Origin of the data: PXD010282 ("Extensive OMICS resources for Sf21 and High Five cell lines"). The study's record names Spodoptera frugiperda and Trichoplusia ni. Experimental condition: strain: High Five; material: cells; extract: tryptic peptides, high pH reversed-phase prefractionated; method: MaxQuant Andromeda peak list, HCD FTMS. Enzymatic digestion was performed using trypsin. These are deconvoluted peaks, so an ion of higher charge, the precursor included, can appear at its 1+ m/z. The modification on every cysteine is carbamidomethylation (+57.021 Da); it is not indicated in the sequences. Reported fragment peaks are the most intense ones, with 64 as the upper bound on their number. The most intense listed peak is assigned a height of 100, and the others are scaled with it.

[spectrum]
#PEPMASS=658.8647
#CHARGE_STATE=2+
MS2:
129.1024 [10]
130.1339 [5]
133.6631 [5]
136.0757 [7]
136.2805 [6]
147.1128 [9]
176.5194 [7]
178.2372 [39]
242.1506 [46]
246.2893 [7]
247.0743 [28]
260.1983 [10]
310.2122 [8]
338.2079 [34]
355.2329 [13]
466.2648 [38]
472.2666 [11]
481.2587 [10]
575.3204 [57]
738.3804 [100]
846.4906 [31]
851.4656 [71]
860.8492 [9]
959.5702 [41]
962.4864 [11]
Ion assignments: 147.1128: y1, 260.1983: y2, 575.3204: y5, 738.3804: y6, 851.4656: y7, 338.2079: b3, 466.2648: b4, 129.1024: y1-H2O, 962.4864: y8-NH3, 481.2587: y8-H2O++, 310.2122: a3, 242.1506: internal-LQ, 355.2329: internal-LLQ, 136.0757: immonium Y
Sequences that fit:
  [Gln->pyro-Glu]-QLLQLYSNNLK (very strong)
Modified residues: cyclisation to pyroglutamate on the N-terminus | Matched intensity: 69% | Bonds covered: 6 of 10 | Organism: Trichoplusia ni | Residues the ladder does not order: Q1-L3, S7-N9